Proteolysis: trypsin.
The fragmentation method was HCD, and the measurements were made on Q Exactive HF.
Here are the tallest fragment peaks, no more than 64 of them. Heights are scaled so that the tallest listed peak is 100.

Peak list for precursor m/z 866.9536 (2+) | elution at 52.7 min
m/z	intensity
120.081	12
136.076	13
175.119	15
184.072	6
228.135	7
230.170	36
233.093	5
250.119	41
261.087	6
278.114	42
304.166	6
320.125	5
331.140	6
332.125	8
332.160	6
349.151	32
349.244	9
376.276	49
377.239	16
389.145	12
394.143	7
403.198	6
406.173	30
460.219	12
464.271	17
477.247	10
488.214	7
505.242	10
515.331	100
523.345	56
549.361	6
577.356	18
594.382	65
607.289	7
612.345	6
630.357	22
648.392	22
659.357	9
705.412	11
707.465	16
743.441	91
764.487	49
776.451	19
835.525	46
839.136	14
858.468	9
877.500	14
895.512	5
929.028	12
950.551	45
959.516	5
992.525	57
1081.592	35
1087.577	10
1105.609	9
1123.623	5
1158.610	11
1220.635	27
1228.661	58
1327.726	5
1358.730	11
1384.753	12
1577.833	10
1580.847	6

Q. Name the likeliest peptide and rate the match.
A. NYAGVFMDAGLAFK[+229.1629]
Estimated confidence: 0.99

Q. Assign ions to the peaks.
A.
* 376.276 = y(1) +K[+229.1629]
* 523.345 = y(2) +F
* 594.382 = y(3) +A
* 707.465 = y(4) +L
* 764.487 = y(5) +G
* 835.525 = y(6) +A
* 950.551 = y(7) +D
* 1081.592 = y(8) +M
* 1228.661 = y(9) +F
* 1327.726 = y(10) +V
* 1384.753 = y(11) +G
* 278.114 = b(2) +NY
* 349.151 = b(3) +A
* 406.173 = b(4) +G
* 505.242 = b(5) +V
* 577.356 = y(3)-NH3
* 261.087 = b(2)-NH3
* 331.140 = b(3)-H2O
* 332.125 = b(3)-NH3
* 389.145 = b(4)-NH3
* 488.214 = b(5)-NH3
* 250.119 = a(2)
* 477.247 = a(5)
* 228.135 = int(AGV)
* 304.166 = int(GVF)
* 394.143 = int(FMD)
* 120.081 = imm. F
* 136.076 = imm. Y
* 230.170 = whole tag